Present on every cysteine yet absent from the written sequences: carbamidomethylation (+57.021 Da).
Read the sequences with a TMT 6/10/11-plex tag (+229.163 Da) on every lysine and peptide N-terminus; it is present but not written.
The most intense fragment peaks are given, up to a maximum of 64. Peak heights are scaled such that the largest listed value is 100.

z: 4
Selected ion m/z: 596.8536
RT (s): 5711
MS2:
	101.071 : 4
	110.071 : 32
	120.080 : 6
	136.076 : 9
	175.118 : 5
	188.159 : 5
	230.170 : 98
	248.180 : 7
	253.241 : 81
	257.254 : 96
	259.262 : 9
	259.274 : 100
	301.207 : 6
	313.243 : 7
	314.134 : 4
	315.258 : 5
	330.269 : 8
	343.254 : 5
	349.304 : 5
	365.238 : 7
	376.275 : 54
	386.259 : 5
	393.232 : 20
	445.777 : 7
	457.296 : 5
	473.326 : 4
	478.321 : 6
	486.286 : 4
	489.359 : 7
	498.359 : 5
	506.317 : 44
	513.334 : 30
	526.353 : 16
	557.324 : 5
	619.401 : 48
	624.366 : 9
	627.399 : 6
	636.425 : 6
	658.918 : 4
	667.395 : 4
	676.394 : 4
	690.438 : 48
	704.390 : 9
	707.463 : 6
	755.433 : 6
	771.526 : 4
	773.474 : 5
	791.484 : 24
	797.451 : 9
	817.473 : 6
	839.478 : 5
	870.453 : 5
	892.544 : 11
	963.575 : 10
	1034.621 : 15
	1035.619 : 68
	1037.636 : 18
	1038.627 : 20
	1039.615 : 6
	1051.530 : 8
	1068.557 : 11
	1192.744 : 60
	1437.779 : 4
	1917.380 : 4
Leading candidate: YLLATPAKPTDNQHK - very strong, 99%
PTMs: only the fixed ones; Intensity explained: 44%; Backbone bonds with an ion: 10 of 14; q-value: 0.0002; Neutral mass: 2383.385 Da; Stretches of unproven order: P6-K8, P9-T10, N12-Q13
Annotation: Q immonium at 101.071, H immonium at 110.071, Y immonium at 136.076, cleaved tag at 230.170, int(PTD) at 314.134, a1 at 365.238, y1 at 376.275, b1 at 393.232, a2 at 478.321, b2 at 506.317, y2 at 513.334, int(PAK) at 526.353, b3 at 619.401, y3-NH3 at 624.366, int(TPAK) at 627.399, b8++ at 658.918, b4 at 690.438, y4 at 755.433, b5-H2O at 773.474, b5 at 791.484, y10++ at 797.451, int(PAKPTD) at 839.478, y5 at 870.453, y7-NH3 at 1051.530, y7 at 1068.557
Another precursor seems to contribute: AGQAFLK [z=2] - b3 at 486.286, y2 at 489.359, b4 at 557.324, y3 at 636.425, b5 at 704.390, y4 at 707.463, b6 at 817.473, y6 at 892.544

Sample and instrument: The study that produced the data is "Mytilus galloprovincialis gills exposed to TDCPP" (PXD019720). Species sampled: Mytilus galloprovincialis. Sample conditions: run type: fraction series; material: gills; mixed conditions: control, solvent control (acetone) and TDCPP 10 µg/L at 7 and 28 days; extract: high pH reversed-phase peptide fraction; fraction: fraction 7. The proteins had been digested by trypsin. Instrument of acquisition: LTQ Orbitrap Elite.